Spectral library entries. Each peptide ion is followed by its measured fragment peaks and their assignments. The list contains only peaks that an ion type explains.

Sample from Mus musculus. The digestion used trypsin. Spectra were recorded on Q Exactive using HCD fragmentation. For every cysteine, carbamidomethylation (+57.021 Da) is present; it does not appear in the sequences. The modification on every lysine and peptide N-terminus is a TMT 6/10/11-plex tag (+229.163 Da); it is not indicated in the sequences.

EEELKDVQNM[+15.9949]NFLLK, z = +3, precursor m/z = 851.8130
230.171 [999] whole tag
359.213 [73] b1
376.276 [247] y1
488.256 [50] b2
489.361 [144] y2
601.838 [360] b6^2
602.444 [104] y3
617.300 [85] b3
651.372 [52] b7^2
715.403 [76] b8^2
749.513 [44] y4
763.907 [109] b9-NH3^2
772.420 [55] b9^2
772.925 [71] b9^2 M+1
830.479 [77] precursor-CH4SO^3
830.814 [172] precursor-CH4SO^3 M+1
Estimated confidence: 0.99